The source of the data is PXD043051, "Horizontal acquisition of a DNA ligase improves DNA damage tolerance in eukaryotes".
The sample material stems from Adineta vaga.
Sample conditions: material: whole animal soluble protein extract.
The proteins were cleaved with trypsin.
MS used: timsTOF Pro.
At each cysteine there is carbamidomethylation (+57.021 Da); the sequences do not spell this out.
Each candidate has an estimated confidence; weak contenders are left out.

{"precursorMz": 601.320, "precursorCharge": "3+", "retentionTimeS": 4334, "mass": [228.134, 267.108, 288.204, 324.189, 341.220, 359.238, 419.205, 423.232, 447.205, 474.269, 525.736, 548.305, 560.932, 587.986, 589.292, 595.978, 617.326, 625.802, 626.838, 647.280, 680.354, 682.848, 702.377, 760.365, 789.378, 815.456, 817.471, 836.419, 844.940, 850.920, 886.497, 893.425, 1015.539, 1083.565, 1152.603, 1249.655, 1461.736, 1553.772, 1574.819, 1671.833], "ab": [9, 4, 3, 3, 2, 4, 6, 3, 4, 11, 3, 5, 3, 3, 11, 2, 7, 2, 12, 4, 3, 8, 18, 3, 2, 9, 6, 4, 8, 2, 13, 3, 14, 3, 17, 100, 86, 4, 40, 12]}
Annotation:
359.24	y3
474.27	y4
589.29	y5
702.38	y6
815.46	y7
886.50	y8
1015.54	y9
1152.60	y10
1249.66	y11
682.85	y12 2+
1461.74	y13
1574.82	y14
844.94	y15 2+
228.13	b2
341.22	b3
1671.83	y15-NH3
836.42	y15-NH3 2+
324.19	b3-NH3
1083.57	b10-NH3
267.11	internal-HE
647.28	internal-PDPHEA
Sequence: LNLPDPHEALIDDLAR, secure, 99%
PTMs: none | Molecular formula: C79H128N22O26 | Share of listed intensity explained: 83% | Measured neutral mass: 1800.938 Da | Order not fixed by the main ion series: L14-R16